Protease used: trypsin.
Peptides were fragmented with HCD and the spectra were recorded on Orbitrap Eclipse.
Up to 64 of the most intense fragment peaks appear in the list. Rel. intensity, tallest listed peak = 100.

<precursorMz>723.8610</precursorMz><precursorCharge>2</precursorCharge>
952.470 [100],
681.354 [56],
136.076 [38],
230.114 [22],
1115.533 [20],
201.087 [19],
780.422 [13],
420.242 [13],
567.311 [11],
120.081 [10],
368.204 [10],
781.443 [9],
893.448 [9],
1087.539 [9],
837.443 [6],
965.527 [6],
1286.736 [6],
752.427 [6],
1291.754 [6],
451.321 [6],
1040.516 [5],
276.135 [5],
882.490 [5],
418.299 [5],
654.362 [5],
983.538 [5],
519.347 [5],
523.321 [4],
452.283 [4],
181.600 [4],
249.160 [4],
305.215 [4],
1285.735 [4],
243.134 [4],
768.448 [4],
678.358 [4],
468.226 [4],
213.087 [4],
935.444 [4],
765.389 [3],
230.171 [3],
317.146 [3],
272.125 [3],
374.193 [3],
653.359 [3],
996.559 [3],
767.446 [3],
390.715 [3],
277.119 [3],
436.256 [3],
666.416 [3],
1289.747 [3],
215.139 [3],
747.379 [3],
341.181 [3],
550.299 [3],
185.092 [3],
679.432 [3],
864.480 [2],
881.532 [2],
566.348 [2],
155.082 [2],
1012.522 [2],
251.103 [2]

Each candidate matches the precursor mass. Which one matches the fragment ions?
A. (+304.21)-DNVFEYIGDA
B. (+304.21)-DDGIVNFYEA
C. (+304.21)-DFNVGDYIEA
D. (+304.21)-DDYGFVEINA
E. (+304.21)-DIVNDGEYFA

C

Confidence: 0.99
What each peak is: immonium F (120.081), immonium Y (136.076), y2-H2O (201.087), int(IE-CO) (215.139), int(IE) (243.134), int(VGD) (272.125), cleaved tag (305.215), b1 (420.242), b2 (567.311), a3 (653.359), b3 (681.354), a4 (752.427), b4 (780.422), b5 (837.443), b6-NH3 (935.444), b6 (952.470), a7 (1087.539), b7 (1115.533)